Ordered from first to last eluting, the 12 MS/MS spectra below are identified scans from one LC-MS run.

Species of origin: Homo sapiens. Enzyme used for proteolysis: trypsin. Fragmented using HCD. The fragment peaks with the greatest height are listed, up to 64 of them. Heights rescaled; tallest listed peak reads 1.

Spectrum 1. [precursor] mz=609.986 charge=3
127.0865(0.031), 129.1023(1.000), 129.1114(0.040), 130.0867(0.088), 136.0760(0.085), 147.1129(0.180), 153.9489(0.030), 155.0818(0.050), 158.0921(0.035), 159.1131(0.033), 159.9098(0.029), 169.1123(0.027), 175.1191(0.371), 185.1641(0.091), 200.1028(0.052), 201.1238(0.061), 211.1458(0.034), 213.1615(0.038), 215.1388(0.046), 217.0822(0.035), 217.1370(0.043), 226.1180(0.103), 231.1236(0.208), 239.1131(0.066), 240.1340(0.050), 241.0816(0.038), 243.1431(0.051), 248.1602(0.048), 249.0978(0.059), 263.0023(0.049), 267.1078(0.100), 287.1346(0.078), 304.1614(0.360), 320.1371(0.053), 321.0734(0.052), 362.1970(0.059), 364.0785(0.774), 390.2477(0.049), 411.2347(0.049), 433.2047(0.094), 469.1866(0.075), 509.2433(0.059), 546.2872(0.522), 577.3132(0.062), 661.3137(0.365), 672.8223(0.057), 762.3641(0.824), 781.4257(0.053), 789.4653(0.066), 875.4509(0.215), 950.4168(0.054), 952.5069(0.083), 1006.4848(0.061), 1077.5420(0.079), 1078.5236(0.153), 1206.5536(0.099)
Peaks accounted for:
  762.3641 y6
  546.2872 y4
  175.1191 y1
  661.3137 y5
  304.1614 y2
  875.4509 y7
  267.1078 int(HE)
  1206.5536 y10
  433.2047 y3
  952.5069 b8
  287.1346 y2-17
  469.1866 int(HEAM)
  239.1131 int(HE-28)
  1006.4848 y8
  509.2433 int(NKHE)
  249.0978 int(HE-18)
  243.1431 int(KN)
  411.2347 b7^2
  215.1388 int(IT)
  158.0921 y1-17
  217.0822 int(TD)
Peptide: LKNKHEAMITDLEER selected as M+1 (confidence 90%)
Share of listed intensity explained: 48%

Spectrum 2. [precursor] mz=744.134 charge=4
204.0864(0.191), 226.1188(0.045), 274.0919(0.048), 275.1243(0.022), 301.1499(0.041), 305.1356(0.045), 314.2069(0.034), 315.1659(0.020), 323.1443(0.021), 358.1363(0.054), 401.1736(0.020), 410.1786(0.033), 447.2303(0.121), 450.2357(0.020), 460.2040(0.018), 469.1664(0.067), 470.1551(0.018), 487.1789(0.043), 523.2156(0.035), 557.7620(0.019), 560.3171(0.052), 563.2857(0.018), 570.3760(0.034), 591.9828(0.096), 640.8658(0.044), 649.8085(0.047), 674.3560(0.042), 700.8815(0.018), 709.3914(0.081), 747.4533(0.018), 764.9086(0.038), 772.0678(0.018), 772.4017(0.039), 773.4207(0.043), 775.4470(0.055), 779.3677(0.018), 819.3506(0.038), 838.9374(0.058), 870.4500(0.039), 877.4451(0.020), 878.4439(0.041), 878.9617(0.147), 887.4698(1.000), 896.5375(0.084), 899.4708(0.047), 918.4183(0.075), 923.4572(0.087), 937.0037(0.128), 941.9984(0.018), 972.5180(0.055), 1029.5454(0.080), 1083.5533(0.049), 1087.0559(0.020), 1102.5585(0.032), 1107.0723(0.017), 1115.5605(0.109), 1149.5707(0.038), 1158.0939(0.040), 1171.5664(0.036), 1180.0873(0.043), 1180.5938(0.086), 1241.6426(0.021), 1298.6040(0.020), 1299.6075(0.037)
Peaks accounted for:
  887.4698 y15^2
  878.9617 y15-17^2
  937.0037 y16^2
  1115.5605 y20^2
  591.9828 y15^3
  1180.5938 y21^2 13C
  896.5375 y8
  709.3914 y12^2
  1029.5454 y18^2
  838.9374 y14^2
  972.5180 y17^2
  358.1363 int(GDNA)
  226.1188 int(QP)
  640.8658 y11^2
  1180.0873 y21^2
  773.4207 y13^2
  301.1499 int(SNV)
  764.9086 y13-17^2
  1171.5664 y21-17^2
  314.2069 b3
  570.3760 y5
  315.1659 int(LSN)
  1087.0559 y19^2
  700.8815 y12-17^2
  1107.0723 y20-17^2
Peptide: SLLSNVEGDNAVPMQHNNRPTQPLKGR selected as M+1 (confidence 90%)
Share of listed intensity explained: 60%

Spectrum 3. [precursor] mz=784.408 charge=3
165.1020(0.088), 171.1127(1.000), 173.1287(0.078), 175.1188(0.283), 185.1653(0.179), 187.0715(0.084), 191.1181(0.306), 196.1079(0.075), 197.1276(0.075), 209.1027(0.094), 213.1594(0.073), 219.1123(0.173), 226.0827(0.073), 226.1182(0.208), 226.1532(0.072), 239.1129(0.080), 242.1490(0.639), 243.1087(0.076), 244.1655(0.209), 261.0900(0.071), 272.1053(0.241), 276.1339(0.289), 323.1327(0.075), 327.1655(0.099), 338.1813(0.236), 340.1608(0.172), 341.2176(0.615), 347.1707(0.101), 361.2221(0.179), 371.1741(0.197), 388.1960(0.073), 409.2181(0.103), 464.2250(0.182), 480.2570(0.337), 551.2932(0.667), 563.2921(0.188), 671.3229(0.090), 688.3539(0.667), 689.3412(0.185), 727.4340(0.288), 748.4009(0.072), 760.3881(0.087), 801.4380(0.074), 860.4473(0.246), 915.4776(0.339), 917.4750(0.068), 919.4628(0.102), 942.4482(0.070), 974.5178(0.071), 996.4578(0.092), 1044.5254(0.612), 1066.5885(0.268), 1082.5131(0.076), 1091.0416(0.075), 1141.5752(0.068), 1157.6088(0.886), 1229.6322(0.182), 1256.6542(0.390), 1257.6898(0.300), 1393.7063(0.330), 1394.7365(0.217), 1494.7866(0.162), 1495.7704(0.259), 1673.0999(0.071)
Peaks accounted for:
  171.1127 b2
  1157.6088 y10
  551.2932 y5
  688.3539 y6
  242.1490 b3
  1044.5254 y9
  1256.6542 y11
  915.4776 y8
  480.2570 y4
  191.1181 int(AF-28)
  276.1339 int(FQ)
  175.1188 y1
  860.4473 y15^2
  338.1813 y2
  226.1182 int(PQ)
  563.2921 int(PQTHV)
  464.2250 int(PQTH)
  185.1653 int(VI-28)
  219.1123 int(AF)
  340.1608 int(QNP)
  1494.7866 y13
  409.2181 y3
  347.1707 int(AFQ)
  327.1655 int(PQT)
  209.1027 int(HA)
  671.3229 y6-17
  760.3881 y20^3
  239.1129 int(TH)
  243.1087 int(QN)
  801.4380 y7
  213.1594 int(VI)
  917.4750 y16^2
Peptide: AVAFQNPQTHVIENLHAAAYR selected as M+1 (confidence 85%)
Share of listed intensity explained: 65%

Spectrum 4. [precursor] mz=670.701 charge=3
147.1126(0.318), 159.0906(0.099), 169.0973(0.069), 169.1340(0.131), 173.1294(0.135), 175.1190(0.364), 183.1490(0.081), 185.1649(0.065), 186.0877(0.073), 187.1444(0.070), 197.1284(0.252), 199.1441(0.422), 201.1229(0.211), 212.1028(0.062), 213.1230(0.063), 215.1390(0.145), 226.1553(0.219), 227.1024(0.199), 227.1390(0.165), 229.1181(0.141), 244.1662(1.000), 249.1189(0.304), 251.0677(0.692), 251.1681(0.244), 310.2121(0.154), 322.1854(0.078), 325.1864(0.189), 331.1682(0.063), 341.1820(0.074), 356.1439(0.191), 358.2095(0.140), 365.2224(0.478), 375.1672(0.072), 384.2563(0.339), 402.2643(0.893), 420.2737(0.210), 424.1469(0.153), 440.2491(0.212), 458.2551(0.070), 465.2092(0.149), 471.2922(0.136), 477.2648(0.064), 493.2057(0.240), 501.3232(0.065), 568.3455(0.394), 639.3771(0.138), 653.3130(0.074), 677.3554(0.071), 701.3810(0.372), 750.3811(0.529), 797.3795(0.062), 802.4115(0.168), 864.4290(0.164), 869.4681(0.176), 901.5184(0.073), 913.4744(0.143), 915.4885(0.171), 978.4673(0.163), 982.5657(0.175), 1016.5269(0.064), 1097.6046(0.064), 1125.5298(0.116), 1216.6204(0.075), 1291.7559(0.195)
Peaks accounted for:
  244.1662 y2
  568.3455 y5
  147.1126 y1
  493.2057 int(PEEH)
  226.1553 y2-18
  356.1439 int(PEE)
  325.1864 int(PLN)
  869.4681 y8
  982.5657 y9
  227.1390 y2-17
  358.2095 y3
  639.3771 y6
  471.2922 y4
  341.1820 y3-17
  677.3554 b12-18^2
  213.1230 b2
Peptide: (ac)-VAPEEHPILLTEAPLNPK (confidence 99%)
Share of listed intensity explained: 29%

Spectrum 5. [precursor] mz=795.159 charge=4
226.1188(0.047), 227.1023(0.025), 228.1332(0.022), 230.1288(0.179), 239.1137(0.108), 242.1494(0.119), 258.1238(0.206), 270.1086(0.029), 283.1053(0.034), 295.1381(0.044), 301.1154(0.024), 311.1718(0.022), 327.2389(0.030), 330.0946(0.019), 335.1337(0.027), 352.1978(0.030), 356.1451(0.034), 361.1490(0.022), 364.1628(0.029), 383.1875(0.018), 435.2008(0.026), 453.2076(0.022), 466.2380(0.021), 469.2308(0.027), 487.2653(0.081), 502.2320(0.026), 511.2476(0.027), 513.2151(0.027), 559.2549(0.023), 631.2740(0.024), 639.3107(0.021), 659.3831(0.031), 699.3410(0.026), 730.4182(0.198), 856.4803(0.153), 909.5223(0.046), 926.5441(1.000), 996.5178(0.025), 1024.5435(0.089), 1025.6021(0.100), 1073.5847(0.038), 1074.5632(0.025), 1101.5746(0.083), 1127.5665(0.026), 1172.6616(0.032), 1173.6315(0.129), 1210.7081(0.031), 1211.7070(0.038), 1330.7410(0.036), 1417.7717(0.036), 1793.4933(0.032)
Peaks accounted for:
  926.5441 y8
  258.1238 b2
  730.4182 y6
  230.1288 a2
  1025.6021 y9
  226.1188 int(PQ)
  909.5223 y8-17
  1417.7717 y13
  1330.7410 y12
  1172.6616 y10
  659.3831 y5
  335.1337 int(GNY)
  511.2476 int(PVANE)
  301.1154 int(EGN)
Peptide: AWEGNYLASKPDTPQTSGTFVPVANELKR selected as M+1 (confidence 90%)
Share of listed intensity explained: 56%

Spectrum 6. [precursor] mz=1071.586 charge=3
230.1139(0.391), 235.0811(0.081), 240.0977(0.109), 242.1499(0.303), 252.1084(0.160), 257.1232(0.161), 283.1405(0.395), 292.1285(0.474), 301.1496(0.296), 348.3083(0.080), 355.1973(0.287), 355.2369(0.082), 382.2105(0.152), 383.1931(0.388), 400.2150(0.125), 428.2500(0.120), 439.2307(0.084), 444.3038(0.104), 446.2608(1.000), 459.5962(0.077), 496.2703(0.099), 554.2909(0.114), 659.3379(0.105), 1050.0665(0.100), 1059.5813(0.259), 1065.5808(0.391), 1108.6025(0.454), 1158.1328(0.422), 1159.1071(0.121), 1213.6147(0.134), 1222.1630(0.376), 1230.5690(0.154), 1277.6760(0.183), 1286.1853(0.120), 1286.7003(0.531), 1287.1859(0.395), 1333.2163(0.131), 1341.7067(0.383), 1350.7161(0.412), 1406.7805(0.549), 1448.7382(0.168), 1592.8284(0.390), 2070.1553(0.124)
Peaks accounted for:
  1406.7805 y24^2
  1108.6025 y19^2
  1158.1328 y20^2
  283.1405 b3-18
  1065.5808 precursor-17^3
  230.1139 b2
  383.1931 b4-17
  1341.7067 y23-17^2
  1222.1630 y21^2
  242.1499 int(LQ)
  301.1496 b3
  1277.6760 y22-17^2
  257.1232 int(QQ)
  382.2105 b4-18
  400.2150 b4
  428.2500 int(QVTV)
  1286.1853 y22^2
  444.3038 y3
  496.2703 b5-17
Peptide: QTAVLQQQVTVNTEELKGTEVQLTELRR selected as M+1 (confidence 85%) or QTAVLQQ(deam)QVTVNTEELKGTEVQLTELRR (confidence 5%)
Share of listed intensity explained: 49%

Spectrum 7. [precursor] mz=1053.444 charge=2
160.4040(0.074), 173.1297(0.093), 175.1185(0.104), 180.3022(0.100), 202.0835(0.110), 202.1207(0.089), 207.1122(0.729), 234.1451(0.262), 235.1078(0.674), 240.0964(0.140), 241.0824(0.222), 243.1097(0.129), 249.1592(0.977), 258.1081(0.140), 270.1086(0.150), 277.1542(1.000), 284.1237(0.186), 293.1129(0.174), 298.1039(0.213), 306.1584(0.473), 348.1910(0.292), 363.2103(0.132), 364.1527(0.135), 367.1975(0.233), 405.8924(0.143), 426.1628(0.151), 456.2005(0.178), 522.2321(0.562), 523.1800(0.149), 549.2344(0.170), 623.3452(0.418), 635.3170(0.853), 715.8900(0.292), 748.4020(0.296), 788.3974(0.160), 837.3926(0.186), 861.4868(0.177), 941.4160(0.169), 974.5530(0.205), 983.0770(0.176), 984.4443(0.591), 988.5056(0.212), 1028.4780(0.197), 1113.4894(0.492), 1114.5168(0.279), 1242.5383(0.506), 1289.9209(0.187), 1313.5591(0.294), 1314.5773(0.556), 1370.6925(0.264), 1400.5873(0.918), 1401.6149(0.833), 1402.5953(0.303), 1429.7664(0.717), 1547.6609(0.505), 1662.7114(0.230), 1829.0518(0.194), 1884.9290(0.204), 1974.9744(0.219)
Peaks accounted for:
  1400.5873 y12
  635.3170 y5
  984.4443 y8
  522.2321 y4
  1242.5383 y10
  1547.6609 y13
  1113.4894 y9
  306.1584 y2
  1313.5591 y11
  298.1039 b3-18
  426.1628 b4-18
  175.1185 y1
Peptide: EGEQNFSAEEFSDISEMR selected as M+1 (confidence 85%)
Share of listed intensity explained: 30%

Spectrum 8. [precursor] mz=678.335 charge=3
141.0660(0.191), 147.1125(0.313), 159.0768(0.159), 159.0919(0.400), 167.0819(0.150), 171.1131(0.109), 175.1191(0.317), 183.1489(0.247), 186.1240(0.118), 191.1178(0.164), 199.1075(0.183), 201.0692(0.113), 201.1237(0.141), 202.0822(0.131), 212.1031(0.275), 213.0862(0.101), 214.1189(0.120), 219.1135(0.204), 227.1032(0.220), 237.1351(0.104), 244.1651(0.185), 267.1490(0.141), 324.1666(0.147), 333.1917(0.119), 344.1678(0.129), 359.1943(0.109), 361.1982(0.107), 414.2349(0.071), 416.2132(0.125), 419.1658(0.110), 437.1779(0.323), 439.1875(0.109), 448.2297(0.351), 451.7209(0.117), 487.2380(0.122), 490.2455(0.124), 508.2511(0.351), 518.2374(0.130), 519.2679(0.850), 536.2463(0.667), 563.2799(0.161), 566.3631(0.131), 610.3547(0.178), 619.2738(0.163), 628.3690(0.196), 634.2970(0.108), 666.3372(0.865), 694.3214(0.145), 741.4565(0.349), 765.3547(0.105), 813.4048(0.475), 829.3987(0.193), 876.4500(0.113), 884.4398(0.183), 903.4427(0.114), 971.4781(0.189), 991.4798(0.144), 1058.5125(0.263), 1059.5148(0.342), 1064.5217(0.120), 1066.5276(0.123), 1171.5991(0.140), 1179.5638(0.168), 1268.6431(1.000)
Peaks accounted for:
  1268.6431 y11
  666.3372 y5
  519.2679 y4
  536.2463 int(PN(deam)SHV)
  813.4048 y6
  159.0919 imm W
  448.2297 y3
  1059.5148 y9 13C
  437.1779 int(PN(deam)SH)
  175.1191 y1
  212.1031 b3-18
  1058.5125 y9
  219.1135 int(AF)
  141.0660 b2-18
  971.4781 y8
  884.4398 y7
  191.1178 int(AF-28)
  159.0768 b2
  324.1666 int(SHV)
  201.1237 int(LS)
  1171.5991 y10
  359.1943 int(LSSA)
  361.1982 y2
  765.3547 b8
  237.1351 int(HV)
  213.0862 int(PN(deam))
Peptide: ASAPN(deam)SHVPLSSAFFASWR (confidence 99%)
Share of listed intensity explained: 58%

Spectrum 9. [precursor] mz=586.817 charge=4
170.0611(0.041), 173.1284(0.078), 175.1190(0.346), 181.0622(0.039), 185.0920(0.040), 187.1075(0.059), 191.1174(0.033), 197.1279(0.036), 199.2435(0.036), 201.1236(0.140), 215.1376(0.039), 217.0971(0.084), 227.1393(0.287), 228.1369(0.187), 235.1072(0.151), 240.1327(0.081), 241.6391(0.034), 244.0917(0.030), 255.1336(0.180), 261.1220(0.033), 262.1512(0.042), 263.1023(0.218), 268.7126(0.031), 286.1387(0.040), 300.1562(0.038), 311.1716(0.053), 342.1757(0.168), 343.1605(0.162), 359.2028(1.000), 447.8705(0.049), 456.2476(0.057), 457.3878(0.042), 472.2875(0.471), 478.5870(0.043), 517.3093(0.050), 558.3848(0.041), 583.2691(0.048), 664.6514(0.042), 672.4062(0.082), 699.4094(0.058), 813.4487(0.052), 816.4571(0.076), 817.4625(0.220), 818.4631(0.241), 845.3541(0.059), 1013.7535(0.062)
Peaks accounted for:
  359.2028 y3
  472.2875 y4
  175.1190 y1
  263.1023 b2
  228.1369 y4-17^2
  342.1757 y3-17
  343.1605 int(DVQ)
  235.1072 a2
  699.4094 y6
  456.2476 int(DVQL)
  813.4487 y7
  262.1512 y2
  185.0920 int(PS)
Peptide: FDVQLKDLEKWQNNLLPSR selected as M+1 (confidence 90%)
Share of listed intensity explained: 55%

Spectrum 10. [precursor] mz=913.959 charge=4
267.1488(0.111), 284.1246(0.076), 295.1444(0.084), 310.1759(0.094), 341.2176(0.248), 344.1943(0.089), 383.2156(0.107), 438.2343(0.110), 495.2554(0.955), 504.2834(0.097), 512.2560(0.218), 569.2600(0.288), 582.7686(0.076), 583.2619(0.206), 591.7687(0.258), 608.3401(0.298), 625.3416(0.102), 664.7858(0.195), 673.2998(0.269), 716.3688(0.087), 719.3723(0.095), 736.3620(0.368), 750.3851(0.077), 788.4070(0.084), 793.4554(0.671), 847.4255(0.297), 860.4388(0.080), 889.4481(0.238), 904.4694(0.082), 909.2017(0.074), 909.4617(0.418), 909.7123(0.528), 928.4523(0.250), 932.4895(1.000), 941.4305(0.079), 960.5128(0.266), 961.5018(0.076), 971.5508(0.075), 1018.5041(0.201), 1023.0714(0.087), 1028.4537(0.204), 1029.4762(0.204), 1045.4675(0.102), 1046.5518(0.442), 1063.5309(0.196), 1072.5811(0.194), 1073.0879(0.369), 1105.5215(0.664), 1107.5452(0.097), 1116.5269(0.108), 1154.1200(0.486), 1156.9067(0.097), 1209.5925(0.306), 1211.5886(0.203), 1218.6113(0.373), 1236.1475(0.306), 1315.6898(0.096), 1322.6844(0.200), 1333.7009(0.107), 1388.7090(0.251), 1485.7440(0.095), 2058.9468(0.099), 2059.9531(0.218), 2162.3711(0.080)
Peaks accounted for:
  793.4554 y14^2
  909.7123 precursor-17^4 13C
  1154.1200 y20^2
  909.4617 precursor-17^4
  1073.0879 y19^2 13C
  847.4255 y8
  673.2998 b12^2
  960.5128 y9
  591.7687 b11^2
  583.2619 b11-17^2
  1028.4537 b10-17
  664.7858 b12-17^2
  1072.5811 y19^2
  1045.4675 b10
  719.3723 y6
  582.7686 b11-18^2
  971.5508 y17^2
  909.2017 precursor-18^4
Peptide: QGPGPSRDYSHYYTTIQDLRDKILGATIENSR selected as M+1 (confidence 90%)
Share of listed intensity explained: 33%

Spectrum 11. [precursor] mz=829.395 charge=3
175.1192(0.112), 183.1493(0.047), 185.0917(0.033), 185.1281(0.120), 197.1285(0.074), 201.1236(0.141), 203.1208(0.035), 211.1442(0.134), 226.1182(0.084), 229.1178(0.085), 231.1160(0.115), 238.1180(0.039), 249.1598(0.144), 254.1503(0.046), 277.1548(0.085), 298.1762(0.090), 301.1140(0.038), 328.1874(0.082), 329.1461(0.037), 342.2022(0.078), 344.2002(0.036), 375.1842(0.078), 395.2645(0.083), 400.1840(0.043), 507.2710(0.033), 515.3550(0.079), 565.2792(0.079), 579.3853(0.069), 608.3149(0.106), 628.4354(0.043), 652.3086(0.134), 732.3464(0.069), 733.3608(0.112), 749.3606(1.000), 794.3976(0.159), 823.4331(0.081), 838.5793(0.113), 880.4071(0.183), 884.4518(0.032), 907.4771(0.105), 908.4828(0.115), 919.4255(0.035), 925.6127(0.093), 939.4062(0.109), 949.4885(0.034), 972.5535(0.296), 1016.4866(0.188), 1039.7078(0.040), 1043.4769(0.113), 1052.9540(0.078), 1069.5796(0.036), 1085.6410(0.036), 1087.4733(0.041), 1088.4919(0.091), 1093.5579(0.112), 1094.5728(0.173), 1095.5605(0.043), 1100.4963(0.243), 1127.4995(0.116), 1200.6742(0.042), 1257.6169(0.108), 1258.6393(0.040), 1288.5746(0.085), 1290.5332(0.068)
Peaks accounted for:
  749.3606 y7
  1100.4963 y10
  880.4071 y8
  794.3976 b14-18^2
  652.3086 y6
  185.1281 b2
  1043.4769 y9
  175.1192 y1
  823.4331 b7
  565.2792 y5
  375.1842 y7^2
  732.3464 y7-17
  1069.5796 b9
Peptide: LAEAFKYFVQGMGYMPSASMTR selected as M+1 (confidence 85%)
Share of listed intensity explained: 37%
Likely interfering peptide: LYAESYERDPSGHDQEPQAVLSPLIAIALK [z=4] - b2 277.1548, y5 515.3550, y6 628.4354, y8 838.5793, y9 925.6127, b9 1127.4995

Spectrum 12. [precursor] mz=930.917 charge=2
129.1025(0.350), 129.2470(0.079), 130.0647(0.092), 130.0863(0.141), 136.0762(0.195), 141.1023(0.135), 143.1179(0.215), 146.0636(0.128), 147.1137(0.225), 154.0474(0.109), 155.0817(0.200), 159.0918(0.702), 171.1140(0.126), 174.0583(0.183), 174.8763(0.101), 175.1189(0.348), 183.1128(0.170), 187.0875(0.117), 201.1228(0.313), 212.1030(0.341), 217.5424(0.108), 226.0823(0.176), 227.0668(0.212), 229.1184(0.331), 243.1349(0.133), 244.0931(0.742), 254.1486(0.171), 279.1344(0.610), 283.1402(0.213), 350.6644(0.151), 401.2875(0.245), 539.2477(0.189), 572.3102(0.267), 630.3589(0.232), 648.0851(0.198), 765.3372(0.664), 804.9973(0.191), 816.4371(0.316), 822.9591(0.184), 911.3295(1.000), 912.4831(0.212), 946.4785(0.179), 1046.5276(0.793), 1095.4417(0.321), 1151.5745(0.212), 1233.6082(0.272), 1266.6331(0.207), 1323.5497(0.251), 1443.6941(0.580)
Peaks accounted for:
  1046.5276 y8
  159.0918 imm W
  1443.6941 y12
  175.1189 y1
  816.4371 y6
  401.2875 y3
  630.3589 y5
  283.1402 int(PNA)
Peptide: (carb)-MQDPNADTEWNDILR (confidence 90%)
Share of listed intensity explained: 25%